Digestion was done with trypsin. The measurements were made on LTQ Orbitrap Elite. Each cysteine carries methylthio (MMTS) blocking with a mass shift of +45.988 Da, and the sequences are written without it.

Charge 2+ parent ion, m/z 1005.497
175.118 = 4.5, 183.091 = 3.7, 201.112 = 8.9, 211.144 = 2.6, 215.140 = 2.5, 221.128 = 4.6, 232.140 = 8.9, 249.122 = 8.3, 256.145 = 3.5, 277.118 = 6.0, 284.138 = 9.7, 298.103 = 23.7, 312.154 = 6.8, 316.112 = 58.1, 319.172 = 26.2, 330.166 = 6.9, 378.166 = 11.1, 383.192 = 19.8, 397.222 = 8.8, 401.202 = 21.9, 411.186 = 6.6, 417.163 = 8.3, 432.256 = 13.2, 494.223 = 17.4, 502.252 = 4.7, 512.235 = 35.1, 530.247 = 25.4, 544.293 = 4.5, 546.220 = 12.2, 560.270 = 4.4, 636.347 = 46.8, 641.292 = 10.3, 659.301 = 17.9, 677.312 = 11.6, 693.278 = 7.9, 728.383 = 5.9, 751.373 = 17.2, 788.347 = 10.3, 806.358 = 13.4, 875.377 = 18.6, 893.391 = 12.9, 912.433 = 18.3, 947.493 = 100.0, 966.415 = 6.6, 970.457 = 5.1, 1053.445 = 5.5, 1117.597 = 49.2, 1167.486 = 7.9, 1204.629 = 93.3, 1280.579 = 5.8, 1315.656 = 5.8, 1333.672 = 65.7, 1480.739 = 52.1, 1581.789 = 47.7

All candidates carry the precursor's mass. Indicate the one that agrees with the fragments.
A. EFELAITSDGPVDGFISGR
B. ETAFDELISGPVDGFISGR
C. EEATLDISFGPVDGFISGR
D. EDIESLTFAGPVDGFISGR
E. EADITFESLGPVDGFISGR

Choose E, EADITFESLGPVDGFISGR. For the b and y ions, the match counts are 9 for A, 10 for B, 8 for C, 7 for D and 17 for E.

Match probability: 99%
Identified fragments: 175.118 (y1 +R) | 232.140 (y2 +G) | 319.172 (y3 +S) | 432.256 (y4 +I) | 636.347 (y6 +GF) | 751.373 (y7 +D) | 947.493 (y9 +PV) | 1117.597 (y11 +LG) | 1204.629 (y12 +S) | 1333.672 (y13 +E) | 1480.739 (y14 +F) | 1581.789 (y15 +T) | 316.112 (b3 +EAD) | 530.247 (b5 +IT) | 677.312 (b6 +F) | 806.358 (b7 +E) | 893.391 (b8 +S) | 1315.656 (y13-18) | 298.103 (b3-18) | 411.186 (b4-18) | 512.235 (b5-18) | 659.301 (b6-18) | 788.347 (b7-18) | 875.377 (b8-18) | 502.252 (a5) | 215.140 (internal IT) | 221.128 (internal TF-28) | 249.122 (internal TF) | 277.118 (internal FE) | 312.154 (internal PVD) | 330.166 (internal DIT) | 378.166 (internal TFE) | 401.202 (internal ADIT)